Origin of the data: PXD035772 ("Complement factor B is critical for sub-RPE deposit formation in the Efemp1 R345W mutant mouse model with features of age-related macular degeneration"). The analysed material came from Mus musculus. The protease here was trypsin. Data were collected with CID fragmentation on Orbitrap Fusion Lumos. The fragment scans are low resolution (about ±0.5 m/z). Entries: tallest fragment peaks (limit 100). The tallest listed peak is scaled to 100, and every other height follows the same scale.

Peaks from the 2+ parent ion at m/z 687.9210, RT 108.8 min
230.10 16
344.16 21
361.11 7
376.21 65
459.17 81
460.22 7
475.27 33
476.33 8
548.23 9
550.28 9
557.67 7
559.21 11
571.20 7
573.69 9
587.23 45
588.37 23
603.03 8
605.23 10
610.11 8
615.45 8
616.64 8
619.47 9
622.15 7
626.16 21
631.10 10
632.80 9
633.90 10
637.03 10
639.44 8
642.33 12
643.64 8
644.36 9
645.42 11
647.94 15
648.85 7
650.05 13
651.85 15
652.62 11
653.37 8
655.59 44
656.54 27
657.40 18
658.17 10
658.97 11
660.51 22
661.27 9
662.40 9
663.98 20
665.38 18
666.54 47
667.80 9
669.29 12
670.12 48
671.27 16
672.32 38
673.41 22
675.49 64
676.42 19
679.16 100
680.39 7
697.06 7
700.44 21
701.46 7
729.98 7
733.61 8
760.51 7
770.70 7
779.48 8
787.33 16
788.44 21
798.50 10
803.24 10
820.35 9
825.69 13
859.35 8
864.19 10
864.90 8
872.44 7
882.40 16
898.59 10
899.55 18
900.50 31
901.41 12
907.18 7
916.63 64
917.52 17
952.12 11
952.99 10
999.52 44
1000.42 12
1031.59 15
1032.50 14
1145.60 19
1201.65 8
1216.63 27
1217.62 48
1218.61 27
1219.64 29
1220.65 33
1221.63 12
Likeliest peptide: [+229.1629]-NDQLSLVK[+229.1629]
Assignment confidence: 99%
Alternatives: none
Chemical formula: C55[13C]8H109N13[15N]2O18
Error: -0.7 ppm
Intensity explained: 43%
Bond coverage: 7 of 7
Neutral mass: 1373.827 Da
Order not fixed by the main ion series: none
Peak assignments: 344.16: b1, 376.21: y1, 459.17: b2, 460.22: b2 iso1, 475.27: y2, 476.33: y2 iso1, 559.21: a3, 587.23: b3, 588.37: y3, 675.49: y4, 676.42: y4 iso1, 679.16: precursor-H2O²⁺, 700.44: b4, 701.46: b4 iso1, 787.33: b5, 788.44: y5, 872.44: a6, 882.40: b6-H2O, 898.59: y6-H2O, 899.55: y6-NH3, 900.50: b6, 901.41: b6 iso1, 916.63: y6, 917.52: y6 iso1, 999.52: b7, 1000.42: b7 iso1, 1031.59: y7